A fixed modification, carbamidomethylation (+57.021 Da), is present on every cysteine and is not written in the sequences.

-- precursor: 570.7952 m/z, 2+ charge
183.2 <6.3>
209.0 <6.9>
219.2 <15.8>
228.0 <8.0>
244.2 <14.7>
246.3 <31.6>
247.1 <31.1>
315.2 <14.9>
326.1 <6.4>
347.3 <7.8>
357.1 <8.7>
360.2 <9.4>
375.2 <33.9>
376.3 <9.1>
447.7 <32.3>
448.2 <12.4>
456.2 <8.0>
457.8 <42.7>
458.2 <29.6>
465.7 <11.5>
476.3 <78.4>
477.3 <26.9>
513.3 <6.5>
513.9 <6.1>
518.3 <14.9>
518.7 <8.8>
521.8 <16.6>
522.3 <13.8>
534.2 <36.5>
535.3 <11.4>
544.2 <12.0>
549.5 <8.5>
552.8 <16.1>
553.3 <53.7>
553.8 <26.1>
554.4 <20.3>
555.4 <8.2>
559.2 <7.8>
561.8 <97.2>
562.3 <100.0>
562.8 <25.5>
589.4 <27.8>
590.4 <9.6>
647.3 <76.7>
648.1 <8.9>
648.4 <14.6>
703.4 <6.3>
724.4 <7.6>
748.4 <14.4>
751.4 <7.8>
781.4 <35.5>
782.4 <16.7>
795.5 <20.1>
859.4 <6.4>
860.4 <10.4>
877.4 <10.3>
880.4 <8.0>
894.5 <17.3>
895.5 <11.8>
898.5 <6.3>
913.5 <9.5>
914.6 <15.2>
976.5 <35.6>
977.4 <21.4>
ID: EPPNNITEVK, 0.99
Chemical formula: C49H81N13O18
Theoretical neutral mass: 1139.5823 Da
Explained intensity: 44%
Bonds covered: 6 of 9
Protein match: Uncharacterized protein (AB1Y20_010413, A0AB34IRW5)
Position in protein: 131-140
Species: Prymnesium parvum
Residues the ladder does not order: E1-P2, P3-N4, V9-K10
Fragment ions:
246.3  y2 +VK
375.2  y3 +E
476.3  y4 +T
589.4  y5 +I
703.4  y6 +N
914.6  y8 +PN
457.8  y8(2+)
209.0  b2-18
534.2  b5-18
647.3  b6-18
748.4  b7-18
877.4  b8-18
976.5  b9-18
561.8  prec-18(2+)
376.3  y3 M+1
477.3  y4 M+1
590.4  y5 M+1
977.4  b9-18 M+1

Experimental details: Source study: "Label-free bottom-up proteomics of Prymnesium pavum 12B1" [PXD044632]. The sample material stems from Prymnesium parvum. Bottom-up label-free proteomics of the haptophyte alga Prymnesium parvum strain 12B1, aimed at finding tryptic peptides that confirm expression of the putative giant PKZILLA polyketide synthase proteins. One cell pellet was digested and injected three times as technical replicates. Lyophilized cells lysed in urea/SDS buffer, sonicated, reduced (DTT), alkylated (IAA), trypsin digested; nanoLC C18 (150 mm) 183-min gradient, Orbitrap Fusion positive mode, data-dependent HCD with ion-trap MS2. The sample was digested using trypsin. Measured on Orbitrap Fusion (CID). Fragment tolerance: 0.5 m/z.